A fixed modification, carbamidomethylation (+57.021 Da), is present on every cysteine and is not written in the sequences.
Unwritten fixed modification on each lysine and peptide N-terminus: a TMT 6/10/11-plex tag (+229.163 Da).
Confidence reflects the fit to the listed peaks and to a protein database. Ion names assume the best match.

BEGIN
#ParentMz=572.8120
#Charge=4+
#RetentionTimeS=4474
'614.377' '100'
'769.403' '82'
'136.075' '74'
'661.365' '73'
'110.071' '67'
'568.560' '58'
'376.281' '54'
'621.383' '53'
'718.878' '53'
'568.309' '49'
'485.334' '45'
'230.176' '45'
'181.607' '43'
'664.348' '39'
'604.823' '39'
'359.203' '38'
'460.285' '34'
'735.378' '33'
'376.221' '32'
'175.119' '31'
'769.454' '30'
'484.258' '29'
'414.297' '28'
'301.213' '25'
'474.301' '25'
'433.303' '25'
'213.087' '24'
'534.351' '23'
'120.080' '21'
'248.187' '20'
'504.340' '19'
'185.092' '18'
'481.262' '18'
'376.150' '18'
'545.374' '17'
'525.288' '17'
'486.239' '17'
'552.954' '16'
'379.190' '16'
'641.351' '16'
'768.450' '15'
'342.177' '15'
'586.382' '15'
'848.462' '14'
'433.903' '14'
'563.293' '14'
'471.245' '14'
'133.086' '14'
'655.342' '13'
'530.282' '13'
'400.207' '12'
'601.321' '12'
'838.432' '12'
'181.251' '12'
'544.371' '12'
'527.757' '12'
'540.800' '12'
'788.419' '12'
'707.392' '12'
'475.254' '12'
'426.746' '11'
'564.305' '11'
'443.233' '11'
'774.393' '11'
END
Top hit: unknown

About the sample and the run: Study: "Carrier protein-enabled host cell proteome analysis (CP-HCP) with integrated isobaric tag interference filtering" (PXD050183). Material from Escherichia coli was analysed. The sample: strain: DH5-alpha; material: cell lysate digest; medium: LB broth. The peptides result from digestion with trypsin. Note that the data were acquired on Orbitrap Fusion with HCD fragmentation.